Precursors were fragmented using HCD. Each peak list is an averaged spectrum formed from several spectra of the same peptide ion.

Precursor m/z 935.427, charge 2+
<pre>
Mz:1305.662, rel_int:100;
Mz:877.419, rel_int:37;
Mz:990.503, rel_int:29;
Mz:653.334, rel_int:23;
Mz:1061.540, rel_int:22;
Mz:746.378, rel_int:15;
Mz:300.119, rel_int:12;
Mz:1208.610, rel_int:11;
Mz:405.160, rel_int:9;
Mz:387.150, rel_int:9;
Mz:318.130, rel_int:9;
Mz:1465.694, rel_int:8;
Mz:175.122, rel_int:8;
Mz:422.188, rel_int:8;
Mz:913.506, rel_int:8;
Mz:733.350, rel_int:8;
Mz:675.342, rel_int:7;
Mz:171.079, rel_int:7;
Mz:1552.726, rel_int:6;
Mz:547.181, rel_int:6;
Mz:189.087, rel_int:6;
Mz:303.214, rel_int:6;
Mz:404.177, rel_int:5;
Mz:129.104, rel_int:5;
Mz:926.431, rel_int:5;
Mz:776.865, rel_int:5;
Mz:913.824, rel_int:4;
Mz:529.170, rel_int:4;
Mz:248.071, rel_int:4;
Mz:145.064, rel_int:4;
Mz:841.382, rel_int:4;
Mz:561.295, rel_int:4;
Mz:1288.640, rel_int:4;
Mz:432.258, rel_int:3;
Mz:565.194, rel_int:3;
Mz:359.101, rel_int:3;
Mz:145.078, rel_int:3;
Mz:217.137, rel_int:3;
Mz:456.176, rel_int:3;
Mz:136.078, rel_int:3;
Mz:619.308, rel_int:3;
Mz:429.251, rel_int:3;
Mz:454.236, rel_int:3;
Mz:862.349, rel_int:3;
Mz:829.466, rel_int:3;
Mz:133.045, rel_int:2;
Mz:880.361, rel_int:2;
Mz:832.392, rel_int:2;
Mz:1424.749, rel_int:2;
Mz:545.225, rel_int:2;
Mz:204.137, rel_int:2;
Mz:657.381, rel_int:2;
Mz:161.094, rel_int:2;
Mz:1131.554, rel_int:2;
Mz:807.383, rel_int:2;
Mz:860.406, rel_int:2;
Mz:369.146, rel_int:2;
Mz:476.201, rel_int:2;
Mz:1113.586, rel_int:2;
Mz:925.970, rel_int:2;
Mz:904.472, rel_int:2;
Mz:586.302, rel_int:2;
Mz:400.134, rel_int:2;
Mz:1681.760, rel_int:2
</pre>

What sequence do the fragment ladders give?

With a charge of 2+, the precursor at m/z 935.427 amounts to 1868.839 Da as a neutral molecule.

y series read C-terminus first; origin at water plus a proton (19.018):
y1 175.122: +156.104 = R
y2 303.214: +128.092 = K
y3 432.258: +129.044 = E
y4 561.295: +129.037 = E
y5 675.342: +114.047 = N
y6 746.378: +71.036 = A
y7 877.419: +131.041 = M
y8 990.503: +113.084 = L/I
y9 1061.540: +71.037 = A
y10 1208.610: +147.070 = F
y11 1305.662: +97.052 = P
y? 1465.694: +160.032 = a gap (could be C + G, in either order)
y? 1552.726: +87.032 = S
y? 1681.760: +129.034 = E
How far from the last y ion to MH+? 188.09 = a gap (could be S + T, in either order)

The b-ion series, read from the N-terminus, with a start of 1.007 (one proton):
b2 189.087: +188.080 = a gap (could be G + M, or S + T, in either order)
b3 318.130: +129.043 = E
b4 405.160: +87.030 = S
b? 565.194: +160.034 = a gap (could be C + G, in either order)

That gives {188.080}ES{160.034}PFALMANEEKR; these steps do not settle the rest. Each L may be isoleucine.

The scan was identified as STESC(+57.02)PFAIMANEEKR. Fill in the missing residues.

- ST: calculated 188.080, observed 188.080
- C(+57.02): calculated 160.031, observed 160.034
The peptide's calculated mass is 1868.840 Da.

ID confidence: very high, 99%
Marked peaks: [(133.045, "imm(C(cam))"), (161.094, "a2"), (171.079, "b2-H2O"), (175.122, "y1"), (189.087, "b2"), (248.071, "SC(+57.02) internal"), (300.119, "b3-H2O"), (303.214, "y2"), (318.130, "b3"), (387.150, "b4-H2O"), (405.160, "b4"), (429.251, "PFAI internal"), (432.258, "y3"), (476.201, "C(+57.02)PFA internal"), (547.181, "b5-H2O"), (561.295, "y4"), (565.194, "b5"), (653.334, "y11^2+"), (675.342, "y5"), (733.350, "y12^2+"), (746.378, "y6"), (776.865, "y13^2+"), (841.382, "y14^2+"), (877.419, "y7"), (990.503, "y8"), (1061.540, "y9"), (1208.610, "y10"), (1288.640, "y11-NH3"), (1305.662, "y11"), (1465.694, "y12"), (1552.726, "y13"), (1681.760, "y14")]